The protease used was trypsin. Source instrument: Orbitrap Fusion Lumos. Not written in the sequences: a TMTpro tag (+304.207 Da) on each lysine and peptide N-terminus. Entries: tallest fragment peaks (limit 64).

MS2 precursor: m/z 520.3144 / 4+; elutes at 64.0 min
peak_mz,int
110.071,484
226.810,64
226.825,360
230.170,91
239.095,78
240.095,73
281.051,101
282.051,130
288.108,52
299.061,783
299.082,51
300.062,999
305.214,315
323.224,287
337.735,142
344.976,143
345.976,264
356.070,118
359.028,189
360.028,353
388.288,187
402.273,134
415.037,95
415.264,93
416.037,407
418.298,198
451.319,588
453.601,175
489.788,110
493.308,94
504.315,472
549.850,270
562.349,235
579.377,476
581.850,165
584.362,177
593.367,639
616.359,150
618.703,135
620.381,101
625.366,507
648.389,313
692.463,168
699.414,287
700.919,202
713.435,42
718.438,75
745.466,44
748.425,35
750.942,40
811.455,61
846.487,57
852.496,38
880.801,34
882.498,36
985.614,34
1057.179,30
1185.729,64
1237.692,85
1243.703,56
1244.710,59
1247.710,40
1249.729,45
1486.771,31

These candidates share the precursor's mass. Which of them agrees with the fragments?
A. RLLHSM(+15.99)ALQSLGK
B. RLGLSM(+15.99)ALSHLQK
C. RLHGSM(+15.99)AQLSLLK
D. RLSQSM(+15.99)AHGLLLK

Choice B, RLGLSM(+15.99)ALSHLQK.

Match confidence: high
Peaks accounted for:
imm. H	110.071
tag ion	305.214
y4(2+)	415.264
y1	451.319
b6(2+)	489.788
precursor-CH4SO(4+)	504.315
y2-NH3	562.349
y2	579.377
b8(2+)	581.850
b9-H2O(2+)	616.359
b9(2+)	625.366
y3	692.463
b7-CH4SO	985.614
b9-CH4SO	1185.729
y8	1247.710
b9	1249.729